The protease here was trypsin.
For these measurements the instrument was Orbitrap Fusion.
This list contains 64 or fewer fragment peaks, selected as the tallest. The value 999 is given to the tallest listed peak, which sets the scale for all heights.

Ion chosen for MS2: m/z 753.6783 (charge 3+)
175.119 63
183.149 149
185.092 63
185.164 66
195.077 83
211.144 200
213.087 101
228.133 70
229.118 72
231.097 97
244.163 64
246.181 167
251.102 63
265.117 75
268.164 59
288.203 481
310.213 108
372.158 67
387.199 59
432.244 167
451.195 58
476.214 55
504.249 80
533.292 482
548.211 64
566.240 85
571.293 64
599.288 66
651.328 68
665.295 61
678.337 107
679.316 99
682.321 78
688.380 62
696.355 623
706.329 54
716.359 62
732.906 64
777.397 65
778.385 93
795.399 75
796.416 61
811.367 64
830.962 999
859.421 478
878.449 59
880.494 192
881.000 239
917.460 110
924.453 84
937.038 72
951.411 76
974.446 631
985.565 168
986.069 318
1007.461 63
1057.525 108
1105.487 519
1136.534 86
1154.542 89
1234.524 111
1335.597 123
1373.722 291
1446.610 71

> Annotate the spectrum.
213.09: internal ET-H2O | 228.13: b2 | 229.12: internal VE | 231.10: internal ET | 246.18: y2 | 265.12: internal TY | 432.24: y4 | 533.29: y5 | 679.32: b6-NH3 | 696.36: y6 | 777.40: b7-H2O | 778.39: b7-NH3 | 795.40: b7 | 859.42: y7 | 924.45: b8 | 974.45: y8 | 1105.49: y9 | 1136.53: b10-H2O | 1154.54: b10 | 1234.52: y10 | 1446.61: y12-H2O

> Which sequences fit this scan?
INGFTYVETEMDYYTGEVK
P(correct): 99%
Close rivals: none in contention